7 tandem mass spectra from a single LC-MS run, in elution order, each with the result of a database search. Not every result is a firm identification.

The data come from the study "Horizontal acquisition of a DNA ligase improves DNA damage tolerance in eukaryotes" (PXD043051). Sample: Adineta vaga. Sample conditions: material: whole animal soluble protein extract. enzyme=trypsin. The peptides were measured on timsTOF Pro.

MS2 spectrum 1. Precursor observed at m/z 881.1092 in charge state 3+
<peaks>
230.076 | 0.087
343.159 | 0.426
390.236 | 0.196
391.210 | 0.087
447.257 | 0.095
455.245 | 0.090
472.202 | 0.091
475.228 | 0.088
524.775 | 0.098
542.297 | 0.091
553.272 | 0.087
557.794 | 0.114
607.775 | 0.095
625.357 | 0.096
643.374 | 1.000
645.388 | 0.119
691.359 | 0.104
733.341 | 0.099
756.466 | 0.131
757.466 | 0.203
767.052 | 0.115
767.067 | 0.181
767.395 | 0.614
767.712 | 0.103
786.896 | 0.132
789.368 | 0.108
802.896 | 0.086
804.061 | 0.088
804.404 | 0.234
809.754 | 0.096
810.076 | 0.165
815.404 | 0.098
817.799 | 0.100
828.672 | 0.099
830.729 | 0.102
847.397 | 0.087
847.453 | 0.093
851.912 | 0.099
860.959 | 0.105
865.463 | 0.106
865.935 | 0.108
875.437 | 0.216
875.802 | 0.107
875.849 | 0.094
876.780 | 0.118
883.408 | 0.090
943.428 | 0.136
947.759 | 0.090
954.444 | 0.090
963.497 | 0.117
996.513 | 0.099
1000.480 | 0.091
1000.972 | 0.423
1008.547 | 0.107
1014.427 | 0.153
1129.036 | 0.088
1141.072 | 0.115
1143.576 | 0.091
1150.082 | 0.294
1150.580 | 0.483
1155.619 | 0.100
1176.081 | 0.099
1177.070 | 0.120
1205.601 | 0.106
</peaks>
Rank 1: DVQPMKEQLAQSMFDHIPVGVGSK [80%]; else DVQPMKEQLAQAM[Oxidation]FDHIPVGVGSK [10%]
Ions assigned (best match):
<peaks>
230.076 | 0.087 (none)
343.159 | 0.426 (b3)
390.236 | 0.196 (y4)
391.210 | 0.087 (none)
447.257 | 0.095 (y5)
455.245 | 0.090 (none)
472.202 | 0.091 (none)
475.228 | 0.088 (none)
524.775 | 0.098 (none)
542.297 | 0.091 (none)
553.272 | 0.087 (none)
557.794 | 0.114 (none)
607.775 | 0.095 (none)
625.357 | 0.096 (y7-H2O)
643.374 | 1.000 (y7)
645.388 | 0.119 (none)
691.359 | 0.104 (none)
733.341 | 0.099 (none)
756.466 | 0.131 (y8)
757.466 | 0.203 (none)
767.052 | 0.115 (y21+++)
767.067 | 0.181 (none)
767.395 | 0.614 (none)
767.712 | 0.103 (none)
786.896 | 0.132 (y15++)
789.368 | 0.108 (none)
802.896 | 0.086 (none)
804.061 | 0.088 (none)
804.404 | 0.234 (none)
809.754 | 0.096 (none)
810.076 | 0.165 (none)
815.404 | 0.098 (none)
817.799 | 0.100 (none)
828.672 | 0.099 (none)
830.729 | 0.102 (none)
847.397 | 0.087 (none)
847.453 | 0.093 (none)
851.912 | 0.099 (none)
860.959 | 0.105 (none)
865.463 | 0.106 (none)
865.935 | 0.108 (none)
875.437 | 0.216 (p-NH3+++)
875.802 | 0.107 (none)
875.849 | 0.094 (none)
876.780 | 0.118 (none)
883.408 | 0.090 (none)
943.428 | 0.136 (b16++)
947.759 | 0.090 (none)
954.444 | 0.090 (none)
963.497 | 0.117 (none)
996.513 | 0.099 (none)
1000.480 | 0.091 (none)
1000.972 | 0.423 (none)
1008.547 | 0.107 (y10)
1014.427 | 0.153 (none)
1129.036 | 0.088 (none)
1141.072 | 0.115 (y21-H2O++)
1143.576 | 0.091 (none)
1150.082 | 0.294 (y21++)
1150.580 | 0.483 (y21++ isotope)
1155.619 | 0.100 (y11)
1176.081 | 0.099 (b21++)
1177.070 | 0.120 (none)
1205.601 | 0.106 (y22-NH3++)
</peaks>

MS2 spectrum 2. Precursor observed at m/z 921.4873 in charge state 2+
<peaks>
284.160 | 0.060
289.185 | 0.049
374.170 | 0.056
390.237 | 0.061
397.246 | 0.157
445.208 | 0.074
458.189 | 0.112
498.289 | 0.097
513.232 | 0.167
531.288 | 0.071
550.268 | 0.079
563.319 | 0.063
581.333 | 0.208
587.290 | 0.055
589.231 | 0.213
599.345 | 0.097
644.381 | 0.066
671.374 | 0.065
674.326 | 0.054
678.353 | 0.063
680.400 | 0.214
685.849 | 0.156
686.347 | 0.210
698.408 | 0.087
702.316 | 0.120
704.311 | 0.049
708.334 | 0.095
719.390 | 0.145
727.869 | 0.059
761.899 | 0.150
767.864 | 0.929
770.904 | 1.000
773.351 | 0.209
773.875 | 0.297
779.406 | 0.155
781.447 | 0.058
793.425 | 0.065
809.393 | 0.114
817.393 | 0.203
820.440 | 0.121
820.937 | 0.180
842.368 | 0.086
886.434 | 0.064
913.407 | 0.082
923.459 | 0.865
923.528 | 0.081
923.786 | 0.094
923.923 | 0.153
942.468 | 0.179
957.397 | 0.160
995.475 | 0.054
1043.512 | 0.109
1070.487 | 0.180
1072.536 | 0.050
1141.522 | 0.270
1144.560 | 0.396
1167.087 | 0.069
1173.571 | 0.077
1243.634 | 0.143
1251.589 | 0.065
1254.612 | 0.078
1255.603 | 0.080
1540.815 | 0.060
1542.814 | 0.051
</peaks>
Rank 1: no peptide assigned

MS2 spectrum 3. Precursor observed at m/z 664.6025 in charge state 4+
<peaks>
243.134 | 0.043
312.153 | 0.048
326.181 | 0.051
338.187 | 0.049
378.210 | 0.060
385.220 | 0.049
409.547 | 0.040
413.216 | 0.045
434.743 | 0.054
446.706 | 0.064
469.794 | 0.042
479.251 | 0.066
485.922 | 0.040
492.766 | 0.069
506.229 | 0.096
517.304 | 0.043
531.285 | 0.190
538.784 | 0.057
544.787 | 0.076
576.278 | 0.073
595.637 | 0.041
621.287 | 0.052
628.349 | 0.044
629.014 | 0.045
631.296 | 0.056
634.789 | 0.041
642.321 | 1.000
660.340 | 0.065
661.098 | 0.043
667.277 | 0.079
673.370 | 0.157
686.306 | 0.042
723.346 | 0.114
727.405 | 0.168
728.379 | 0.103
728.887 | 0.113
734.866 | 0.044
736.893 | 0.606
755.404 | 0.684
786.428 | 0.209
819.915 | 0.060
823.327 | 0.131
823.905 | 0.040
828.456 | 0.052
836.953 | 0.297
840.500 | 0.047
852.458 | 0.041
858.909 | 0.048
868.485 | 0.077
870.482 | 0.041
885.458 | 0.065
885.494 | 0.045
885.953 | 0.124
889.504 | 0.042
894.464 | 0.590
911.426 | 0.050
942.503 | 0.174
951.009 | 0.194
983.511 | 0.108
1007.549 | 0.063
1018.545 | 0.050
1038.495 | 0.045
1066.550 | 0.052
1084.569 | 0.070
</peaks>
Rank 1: RVD[Methyl]EQLLDTVQNEYLRPFLHR [25%]; else R[Methyl]VDEQLLDTVQNEYLRPFLHR [15%]
Localization is not certain.
Ions assigned (best match):
<peaks>
243.134 | 0.043 (none)
312.153 | 0.048 (none)
326.181 | 0.051 (none)
338.187 | 0.049 (none)
378.210 | 0.060 (b6++)
385.220 | 0.049 (b3)
409.547 | 0.040 (none)
413.216 | 0.045 (none)
434.743 | 0.054 (b7++)
446.706 | 0.064 (none)
469.794 | 0.042 (y7++)
479.251 | 0.066 (none)
485.922 | 0.040 (none)
492.766 | 0.069 (none)
506.229 | 0.096 (none)
517.304 | 0.043 (none)
531.285 | 0.190 (none)
538.784 | 0.057 (none)
544.787 | 0.076 (none)
576.278 | 0.073 (none)
595.637 | 0.041 (none)
621.287 | 0.052 (none)
628.349 | 0.044 (none)
629.014 | 0.045 (none)
631.296 | 0.056 (none)
634.789 | 0.041 (none)
642.321 | 1.000 (b5)
660.340 | 0.065 (p-NH3++++)
661.098 | 0.043 (none)
667.277 | 0.079 (none)
673.370 | 0.157 (none)
686.306 | 0.042 (none)
723.346 | 0.114 (none)
727.405 | 0.168 (none)
728.379 | 0.103 (y11-NH3++)
728.887 | 0.113 (y11-NH3++ isotope)
734.866 | 0.044 (none)
736.893 | 0.606 (y11++)
755.404 | 0.684 (b6)
786.428 | 0.209 (y12++)
819.915 | 0.060 (none)
823.327 | 0.131 (none)
823.905 | 0.040 (none)
828.456 | 0.052 (none)
836.953 | 0.297 (y13++)
840.500 | 0.047 (a7)
852.458 | 0.041 (none)
858.909 | 0.048 (none)
868.485 | 0.077 (b7)
870.482 | 0.041 (none)
885.458 | 0.065 (y14-H2O++)
885.494 | 0.045 (none)
885.953 | 0.124 (y14-NH3++)
889.504 | 0.042 (none)
894.464 | 0.590 (y14++)
911.426 | 0.050 (none)
942.503 | 0.174 (y15-NH3++)
951.009 | 0.194 (y15++)
983.511 | 0.108 (b8)
1007.549 | 0.063 (y16++)
1018.545 | 0.050 (none)
1038.495 | 0.045 (none)
1066.550 | 0.052 (b9-H2O)
1084.569 | 0.070 (b9)
</peaks>

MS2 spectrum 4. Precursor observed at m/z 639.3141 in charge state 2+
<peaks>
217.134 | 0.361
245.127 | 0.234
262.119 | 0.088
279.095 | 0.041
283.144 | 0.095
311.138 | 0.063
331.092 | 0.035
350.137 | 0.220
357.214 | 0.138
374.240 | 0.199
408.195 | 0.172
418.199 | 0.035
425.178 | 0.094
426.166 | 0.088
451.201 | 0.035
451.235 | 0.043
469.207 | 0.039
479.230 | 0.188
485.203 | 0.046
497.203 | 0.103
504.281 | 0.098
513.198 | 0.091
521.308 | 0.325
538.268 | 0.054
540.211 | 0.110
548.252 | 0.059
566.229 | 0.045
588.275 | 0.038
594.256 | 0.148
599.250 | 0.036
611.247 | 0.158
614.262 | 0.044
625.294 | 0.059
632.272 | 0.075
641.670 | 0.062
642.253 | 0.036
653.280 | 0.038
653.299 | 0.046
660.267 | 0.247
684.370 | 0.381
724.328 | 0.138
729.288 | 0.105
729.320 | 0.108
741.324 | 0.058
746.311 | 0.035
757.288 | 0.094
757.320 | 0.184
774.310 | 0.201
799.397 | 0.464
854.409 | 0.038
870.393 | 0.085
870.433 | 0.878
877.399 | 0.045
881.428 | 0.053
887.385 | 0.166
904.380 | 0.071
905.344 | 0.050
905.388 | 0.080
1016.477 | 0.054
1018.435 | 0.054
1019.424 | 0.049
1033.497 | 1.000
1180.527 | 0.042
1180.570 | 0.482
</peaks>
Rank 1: PFYADYFNIK [99%]
Ions assigned:
<peaks>
217.134 | 0.361 (a2)
245.127 | 0.234 (b2)
262.119 | 0.088 (int(FN))
279.095 | 0.041 (int(DY))
283.144 | 0.095 (int(FY-CO))
311.138 | 0.063 (int(FY))
331.092 | 0.035 (none)
350.137 | 0.220 (int(YAD))
357.214 | 0.138 (y3-NH3)
374.240 | 0.199 (y3)
408.195 | 0.172 (b3)
418.199 | 0.035 (none)
425.178 | 0.094 (int(YFN))
426.166 | 0.088 (int(DYF))
451.201 | 0.035 (none)
451.235 | 0.043 (a4)
469.207 | 0.039 (none)
479.230 | 0.188 (b4)
485.203 | 0.046 (none)
497.203 | 0.103 (int(FYAD))
504.281 | 0.098 (y4-NH3)
513.198 | 0.091 (int(YADY))
521.308 | 0.325 (y4)
538.268 | 0.054 (int(YFNI))
540.211 | 0.110 (int(DYFN))
548.252 | 0.059 (none)
566.229 | 0.045 (none)
588.275 | 0.038 (none)
594.256 | 0.148 (b5)
599.250 | 0.036 (none)
611.247 | 0.158 (none)
614.262 | 0.044 (none)
625.294 | 0.059 (none)
632.272 | 0.075 (none)
641.670 | 0.062 (none)
642.253 | 0.036 (none)
653.280 | 0.038 (none)
653.299 | 0.046 (none)
660.267 | 0.247 (none)
684.370 | 0.381 (y5)
724.328 | 0.138 (none)
729.288 | 0.105 (none)
729.320 | 0.108 (a6)
741.324 | 0.058 (none)
746.311 | 0.035 (none)
757.288 | 0.094 (none)
757.320 | 0.184 (b6)
774.310 | 0.201 (none)
799.397 | 0.464 (y6)
854.409 | 0.038 (none)
870.393 | 0.085 (none)
870.433 | 0.878 (y7)
877.399 | 0.045 (none)
881.428 | 0.053 (none)
887.385 | 0.166 (none)
904.380 | 0.071 (b7)
905.344 | 0.050 (none)
905.388 | 0.080 (b7 isotope)
1016.477 | 0.054 (y8-NH3)
1018.435 | 0.054 (b8)
1019.424 | 0.049 (none)
1033.497 | 1.000 (y8)
1180.527 | 0.042 (none)
1180.570 | 0.482 (y9)
</peaks>

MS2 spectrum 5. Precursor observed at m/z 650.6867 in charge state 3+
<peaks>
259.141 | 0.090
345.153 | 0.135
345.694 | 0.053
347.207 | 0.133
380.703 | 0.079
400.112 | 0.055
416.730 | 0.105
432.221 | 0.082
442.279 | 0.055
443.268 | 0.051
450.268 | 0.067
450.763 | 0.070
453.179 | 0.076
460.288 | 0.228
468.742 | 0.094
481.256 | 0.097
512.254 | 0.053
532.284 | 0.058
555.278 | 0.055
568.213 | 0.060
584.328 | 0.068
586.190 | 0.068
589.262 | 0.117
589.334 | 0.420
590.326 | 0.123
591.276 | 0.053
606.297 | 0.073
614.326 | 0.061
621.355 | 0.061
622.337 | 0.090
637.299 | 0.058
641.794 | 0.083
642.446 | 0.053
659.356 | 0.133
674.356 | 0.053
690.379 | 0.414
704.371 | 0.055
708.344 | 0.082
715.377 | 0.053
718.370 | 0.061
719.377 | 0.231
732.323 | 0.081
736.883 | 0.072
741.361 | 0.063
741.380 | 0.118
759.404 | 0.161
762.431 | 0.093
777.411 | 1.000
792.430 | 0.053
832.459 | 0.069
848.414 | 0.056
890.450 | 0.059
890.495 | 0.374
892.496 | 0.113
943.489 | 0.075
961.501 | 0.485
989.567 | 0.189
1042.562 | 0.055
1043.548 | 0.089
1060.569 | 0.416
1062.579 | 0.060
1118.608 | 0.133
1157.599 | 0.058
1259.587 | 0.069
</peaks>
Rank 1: DKFSQLLEVISSE[Methyl]IASR[Methyl] [75%]
Ions assigned:
<peaks>
259.141 | 0.090 (y2-NH3)
345.153 | 0.135 (none)
345.694 | 0.053 (y6++)
347.207 | 0.133 (y3)
380.703 | 0.079 (none)
400.112 | 0.055 (none)
416.730 | 0.105 (b7++)
432.221 | 0.082 (none)
442.279 | 0.055 (y4-H2O)
443.268 | 0.051 (y4-NH3)
450.268 | 0.067 (none)
450.763 | 0.070 (none)
453.179 | 0.076 (none)
460.288 | 0.228 (y4)
468.742 | 0.094 (none)
481.256 | 0.097 (b8++)
512.254 | 0.053 (none)
532.284 | 0.058 (none)
555.278 | 0.055 (none)
568.213 | 0.060 (none)
584.328 | 0.068 (none)
586.190 | 0.068 (none)
589.262 | 0.117 (b5-NH3)
589.334 | 0.420 (none)
590.326 | 0.123 (none)
591.276 | 0.053 (none)
606.297 | 0.073 (none)
614.326 | 0.061 (none)
621.355 | 0.061 (none)
622.337 | 0.090 (b11-NH3++)
637.299 | 0.058 (none)
641.794 | 0.083 (none)
642.446 | 0.053 (none)
659.356 | 0.133 (none)
674.356 | 0.053 (b12++)
690.379 | 0.414 (y6)
704.371 | 0.055 (none)
708.344 | 0.082 (none)
715.377 | 0.053 (none)
718.370 | 0.061 (none)
719.377 | 0.231 (b6)
732.323 | 0.081 (none)
736.883 | 0.072 (b13-H2O++)
741.361 | 0.063 (none)
741.380 | 0.118 (none)
759.404 | 0.161 (y7-H2O)
762.431 | 0.093 (none)
777.411 | 1.000 (y7)
792.430 | 0.053 (none)
832.459 | 0.069 (b7)
848.414 | 0.056 (none)
890.450 | 0.059 (none)
890.495 | 0.374 (y8)
892.496 | 0.113 (none)
943.489 | 0.075 (b8-H2O)
961.501 | 0.485 (b8)
989.567 | 0.189 (y9)
1042.562 | 0.055 (b9-H2O)
1043.548 | 0.089 (b9-NH3)
1060.569 | 0.416 (b9)
1062.579 | 0.060 (none)
1118.608 | 0.133 (y10)
1157.599 | 0.058 (none)
1259.587 | 0.069 (none)
</peaks>

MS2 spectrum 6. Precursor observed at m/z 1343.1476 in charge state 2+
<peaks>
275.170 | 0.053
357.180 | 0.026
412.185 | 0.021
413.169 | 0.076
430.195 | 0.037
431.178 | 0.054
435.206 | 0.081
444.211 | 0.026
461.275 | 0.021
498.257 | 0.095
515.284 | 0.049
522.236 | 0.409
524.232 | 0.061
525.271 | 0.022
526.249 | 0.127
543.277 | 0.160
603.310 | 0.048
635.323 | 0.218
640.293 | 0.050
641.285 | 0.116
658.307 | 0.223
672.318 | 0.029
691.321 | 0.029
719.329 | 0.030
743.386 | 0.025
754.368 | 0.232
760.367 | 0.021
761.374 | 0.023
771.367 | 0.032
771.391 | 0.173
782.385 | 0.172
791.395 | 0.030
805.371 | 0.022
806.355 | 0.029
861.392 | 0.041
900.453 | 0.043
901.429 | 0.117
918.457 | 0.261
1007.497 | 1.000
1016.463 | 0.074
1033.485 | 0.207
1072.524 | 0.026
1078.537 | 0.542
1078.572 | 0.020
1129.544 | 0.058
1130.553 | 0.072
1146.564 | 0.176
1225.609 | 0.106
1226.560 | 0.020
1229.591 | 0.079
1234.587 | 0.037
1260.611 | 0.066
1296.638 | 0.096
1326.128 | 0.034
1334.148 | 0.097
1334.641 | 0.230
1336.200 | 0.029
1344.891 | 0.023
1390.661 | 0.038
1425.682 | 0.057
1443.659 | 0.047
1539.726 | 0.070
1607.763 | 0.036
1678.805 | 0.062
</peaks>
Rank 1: unassigned

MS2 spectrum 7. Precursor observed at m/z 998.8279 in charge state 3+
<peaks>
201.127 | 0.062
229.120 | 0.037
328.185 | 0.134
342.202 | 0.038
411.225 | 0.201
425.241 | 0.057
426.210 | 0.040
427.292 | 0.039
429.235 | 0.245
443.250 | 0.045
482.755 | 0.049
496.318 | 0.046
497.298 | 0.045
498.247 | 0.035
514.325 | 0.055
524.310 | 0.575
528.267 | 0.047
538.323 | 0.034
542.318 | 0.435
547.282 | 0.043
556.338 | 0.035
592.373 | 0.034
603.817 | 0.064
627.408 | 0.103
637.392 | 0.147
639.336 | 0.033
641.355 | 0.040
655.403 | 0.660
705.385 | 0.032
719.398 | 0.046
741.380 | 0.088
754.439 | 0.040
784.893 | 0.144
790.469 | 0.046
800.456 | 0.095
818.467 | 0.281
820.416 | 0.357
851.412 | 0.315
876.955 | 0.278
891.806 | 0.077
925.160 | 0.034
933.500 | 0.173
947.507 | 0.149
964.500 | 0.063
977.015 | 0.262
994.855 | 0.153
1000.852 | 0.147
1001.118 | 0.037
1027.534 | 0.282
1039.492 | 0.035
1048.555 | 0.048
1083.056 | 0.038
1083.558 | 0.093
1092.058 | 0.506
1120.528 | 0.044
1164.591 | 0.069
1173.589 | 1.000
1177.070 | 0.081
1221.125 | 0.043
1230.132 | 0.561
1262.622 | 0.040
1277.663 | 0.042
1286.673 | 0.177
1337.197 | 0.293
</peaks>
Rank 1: VEIEGIIYASSQDVVHLWEVDIYC[Carbamidomethyl]R as its M+1 isotope [15%]; else VEIEGIIYASSQDVVHLWEVDIYC[Carbamidomethyl]R[Deamidated] [10%]
Ions assigned (best match):
<peaks>
201.127 | 0.062 (a2)
229.120 | 0.037 (b2)
328.185 | 0.134 (none)
342.202 | 0.038 (b3)
411.225 | 0.201 (none)
425.241 | 0.057 (none)
426.210 | 0.040 (none)
427.292 | 0.039 (none)
429.235 | 0.245 (none)
443.250 | 0.045 (none)
482.755 | 0.049 (none)
496.318 | 0.046 (none)
497.298 | 0.045 (none)
498.247 | 0.035 (none)
514.325 | 0.055 (none)
524.310 | 0.575 (none)
528.267 | 0.047 (b5)
538.323 | 0.034 (none)
542.318 | 0.435 (none)
547.282 | 0.043 (none)
556.338 | 0.035 (none)
592.373 | 0.034 (none)
603.817 | 0.064 (none)
627.408 | 0.103 (none)
637.392 | 0.147 (none)
639.336 | 0.033 (none)
641.355 | 0.040 (b6)
655.403 | 0.660 (none)
705.385 | 0.032 (none)
719.398 | 0.046 (none)
741.380 | 0.088 (none)
754.439 | 0.040 (b7)
784.893 | 0.144 (none)
790.469 | 0.046 (none)
800.456 | 0.095 (none)
818.467 | 0.281 (none)
820.416 | 0.357 (none)
851.412 | 0.315 (none)
876.955 | 0.278 (none)
891.806 | 0.077 (none)
925.160 | 0.034 (none)
933.500 | 0.173 (none)
947.507 | 0.149 (none)
964.500 | 0.063 (none)
977.015 | 0.262 (none)
994.855 | 0.153 (none)
1000.852 | 0.147 (none)
1001.118 | 0.037 (none)
1027.534 | 0.282 (none)
1039.492 | 0.035 (none)
1048.555 | 0.048 (none)
1083.056 | 0.038 (none)
1083.558 | 0.093 (none)
1092.058 | 0.506 (none)
1120.528 | 0.044 (y18++)
1164.591 | 0.069 (none)
1173.589 | 1.000 (none)
1177.070 | 0.081 (y19++)
1221.125 | 0.043 (none)
1230.132 | 0.561 (none)
1262.622 | 0.040 (none)
1277.663 | 0.042 (none)
1286.673 | 0.177 (none)
1337.197 | 0.293 (none)
</peaks>